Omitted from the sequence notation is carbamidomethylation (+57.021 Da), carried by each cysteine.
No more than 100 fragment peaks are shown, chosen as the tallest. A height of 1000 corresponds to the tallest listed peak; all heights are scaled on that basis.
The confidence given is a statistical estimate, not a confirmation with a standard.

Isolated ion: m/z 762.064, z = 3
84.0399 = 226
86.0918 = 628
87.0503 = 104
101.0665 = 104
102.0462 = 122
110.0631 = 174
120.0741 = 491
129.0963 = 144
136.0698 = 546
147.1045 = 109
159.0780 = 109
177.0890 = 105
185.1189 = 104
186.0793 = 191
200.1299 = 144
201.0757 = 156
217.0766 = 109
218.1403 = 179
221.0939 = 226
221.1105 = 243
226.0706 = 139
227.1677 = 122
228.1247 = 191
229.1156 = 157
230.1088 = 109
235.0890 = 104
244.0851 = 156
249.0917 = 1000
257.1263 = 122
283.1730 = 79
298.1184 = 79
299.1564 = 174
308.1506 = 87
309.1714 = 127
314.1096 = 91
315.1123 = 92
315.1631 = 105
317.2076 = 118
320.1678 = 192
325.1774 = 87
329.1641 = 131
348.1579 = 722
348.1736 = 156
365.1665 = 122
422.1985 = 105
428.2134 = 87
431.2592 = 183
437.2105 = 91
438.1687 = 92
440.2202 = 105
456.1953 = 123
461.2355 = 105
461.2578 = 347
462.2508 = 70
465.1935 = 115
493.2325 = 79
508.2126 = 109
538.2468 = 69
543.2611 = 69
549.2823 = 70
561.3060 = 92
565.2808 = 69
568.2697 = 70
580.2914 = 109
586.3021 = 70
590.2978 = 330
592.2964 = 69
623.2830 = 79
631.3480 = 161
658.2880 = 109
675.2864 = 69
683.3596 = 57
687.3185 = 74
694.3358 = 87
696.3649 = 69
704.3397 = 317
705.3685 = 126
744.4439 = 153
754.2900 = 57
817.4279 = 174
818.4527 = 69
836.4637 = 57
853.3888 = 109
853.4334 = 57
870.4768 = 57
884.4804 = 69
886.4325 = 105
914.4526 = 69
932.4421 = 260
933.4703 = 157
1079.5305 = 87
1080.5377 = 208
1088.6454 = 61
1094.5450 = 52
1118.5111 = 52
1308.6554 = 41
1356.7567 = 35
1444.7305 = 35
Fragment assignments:
y(4): 431.2592
y(6) +AE: 631.3480
y(7) +L: 744.4439
b(3) +(-17.03)-QHV: 348.1736
b(4) +L: 461.2578
b(5) +E: 590.2978
b(6) +N: 704.3397
b(7) +L: 817.4279
b(8) +D: 932.4421
b(9) +F: 1079.5305
y(2)-NH3^2+: 101.0665
b(6)-NH3: 687.3185
b(8)-H2O: 914.4526
a(3): 320.1678
Leading candidate: (-17.03)-QHVLENLDFYLGQLAENVAK, 90%
Formula: C104H158N26O32
Calculated mass: 2283.1535 Da
Matched intensity: 18%
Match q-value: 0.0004
Measured neutral mass: 2283.170 Da

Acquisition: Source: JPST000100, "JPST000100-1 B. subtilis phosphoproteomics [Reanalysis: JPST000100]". Sample origin: Bacillus subtilis. Conditions of this sample: extract: phosphopeptide enrichment. Digestion protease: trypsin. Instrument | TripleTOF 5600.